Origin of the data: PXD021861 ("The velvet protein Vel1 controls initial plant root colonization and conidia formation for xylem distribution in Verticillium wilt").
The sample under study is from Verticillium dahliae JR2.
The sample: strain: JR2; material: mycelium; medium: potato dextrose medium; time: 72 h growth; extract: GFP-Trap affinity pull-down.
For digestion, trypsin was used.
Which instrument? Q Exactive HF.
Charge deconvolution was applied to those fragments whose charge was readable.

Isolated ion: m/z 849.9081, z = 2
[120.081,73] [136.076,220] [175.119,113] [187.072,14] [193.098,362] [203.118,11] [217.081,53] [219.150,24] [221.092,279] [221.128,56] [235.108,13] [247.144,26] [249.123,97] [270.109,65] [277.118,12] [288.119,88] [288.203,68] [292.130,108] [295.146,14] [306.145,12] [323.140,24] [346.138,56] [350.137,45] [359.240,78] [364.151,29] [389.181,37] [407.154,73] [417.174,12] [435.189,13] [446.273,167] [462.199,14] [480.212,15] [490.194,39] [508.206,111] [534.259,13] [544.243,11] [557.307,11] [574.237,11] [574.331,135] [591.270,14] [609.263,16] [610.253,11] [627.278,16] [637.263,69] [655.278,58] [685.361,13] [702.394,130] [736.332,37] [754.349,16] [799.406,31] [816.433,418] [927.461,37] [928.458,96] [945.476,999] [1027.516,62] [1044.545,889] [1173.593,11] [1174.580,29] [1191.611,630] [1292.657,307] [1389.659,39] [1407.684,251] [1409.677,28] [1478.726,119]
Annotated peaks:
* 175.119 = y1 +R
* 288.203 = y2 +L
* 359.240 = y3 +A
* 446.273 = y4 +S
* 574.331 = y5 +Q
* 702.394 = y6 +Q
* 816.433 = y7 +N
* 945.476 = y8 +E
* 1044.545 = y9 +V
* 1191.611 = y10 +F
* 1292.657 = y11 +T
* 1407.684 = y12 +D
* 1478.726 = y13 +A
* 221.092 = b2 +GY
* 292.130 = b3 +A
* 407.154 = b4 +D
* 508.206 = b5 +T
* 655.278 = b6 +F
* 754.349 = b7 +V
* 557.307 = y5-NH3
* 685.361 = y6-NH3
* 799.406 = y7-NH3
* 927.461 = y8-H2O
* 928.458 = y8-NH3
* 1027.516 = y9-NH3
* 1173.593 = y10-H2O
* 1174.580 = y10-NH3
* 490.194 = b5-H2O
* 637.263 = b6-H2O
* 736.332 = b7-H2O
* 193.098 = a2
* 480.212 = a5
* 627.278 = a6
* 187.072 = internal AD
* 217.081 = internal DT
* 219.150 = internal FV-CO
* 221.128 = internal TF-CO
* 235.108 = internal YA
* 247.144 = internal FV
* 249.123 = internal TF
* 270.109 = internal ADT-H2O
* 288.119 = internal ADT
* 346.138 = internal DTF-H2O
* 350.137 = internal YAD
* 364.151 = internal DTF
* 435.189 = internal ADTF
* 120.081 = Imm-F
* 136.076 = Imm-Y
Sequence: GYADTFVENQQSALR
Assignment confidence: 0.99
Alternative assignments: none close
PTMs: none
Bonds covered: 13 of 14
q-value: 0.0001
Precursor neutral mass: 1697.802 Da
Order not shown by the fragments: G1-Y2